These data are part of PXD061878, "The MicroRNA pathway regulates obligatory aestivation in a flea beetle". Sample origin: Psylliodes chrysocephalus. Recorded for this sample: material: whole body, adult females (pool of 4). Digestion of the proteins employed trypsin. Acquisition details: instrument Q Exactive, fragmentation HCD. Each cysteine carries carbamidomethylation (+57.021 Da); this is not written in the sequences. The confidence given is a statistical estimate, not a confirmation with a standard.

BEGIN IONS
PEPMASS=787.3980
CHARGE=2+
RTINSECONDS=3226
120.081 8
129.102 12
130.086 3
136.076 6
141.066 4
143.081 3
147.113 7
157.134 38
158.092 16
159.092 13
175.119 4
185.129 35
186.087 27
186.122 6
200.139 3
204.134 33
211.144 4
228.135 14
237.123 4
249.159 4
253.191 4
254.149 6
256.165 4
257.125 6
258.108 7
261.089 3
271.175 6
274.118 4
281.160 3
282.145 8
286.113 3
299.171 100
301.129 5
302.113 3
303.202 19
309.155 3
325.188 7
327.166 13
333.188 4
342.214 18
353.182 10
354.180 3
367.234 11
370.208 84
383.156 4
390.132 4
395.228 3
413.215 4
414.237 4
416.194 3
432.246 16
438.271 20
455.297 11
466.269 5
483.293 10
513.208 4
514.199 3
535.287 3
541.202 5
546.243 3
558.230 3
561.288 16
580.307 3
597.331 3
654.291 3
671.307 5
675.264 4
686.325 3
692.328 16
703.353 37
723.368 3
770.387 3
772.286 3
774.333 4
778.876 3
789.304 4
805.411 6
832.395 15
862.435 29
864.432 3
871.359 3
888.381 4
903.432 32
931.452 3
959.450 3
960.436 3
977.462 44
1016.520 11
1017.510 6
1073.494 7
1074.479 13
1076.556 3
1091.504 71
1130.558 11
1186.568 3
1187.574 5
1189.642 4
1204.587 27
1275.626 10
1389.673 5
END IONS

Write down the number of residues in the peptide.
Length: 15 residues.

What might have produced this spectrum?
- ALNALNN[Deamidated]GLMEEVGK (very strong, 99%)

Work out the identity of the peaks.
m/z 129.10: y1-H2O
m/z 130.09: y1-NH3
m/z 147.11: y1
m/z 157.13: a2
m/z 158.09: internal-NA-CO
m/z 185.13: b2
m/z 186.09: internal-NA
m/z 186.12: y2-H2O
m/z 200.14: internal-LN-CO
m/z 204.13: y2
m/z 228.14: internal-LN
m/z 261.09: internal-ME
m/z 271.18: a3
m/z 281.16: b3-H2O
m/z 282.15: b3-NH3
m/z 299.17: b3
m/z 303.20: y3
m/z 342.21: a4
m/z 353.18: b4-NH3
m/z 370.21: b4
m/z 390.13: internal-MEE
m/z 413.22: internal-NALN
m/z 414.24: y4-H2O
m/z 432.25: y4
m/z 455.30: a5
m/z 466.27: b5-NH3
m/z 483.29: b5
m/z 561.29: y5
m/z 580.31: b6-NH3
m/z 597.33: b6
m/z 692.33: y6
m/z 805.41: y7
m/z 862.44: y8
m/z 959.45: y9-H2O
m/z 960.44: y9-NH3
m/z 977.46: y9
m/z 1073.49: y10-H2O
m/z 1074.48: y10-NH3
m/z 1091.50: y10
m/z 1186.57: y11-H2O
m/z 1204.59: y11
m/z 1275.63: y12
m/z 1389.67: y13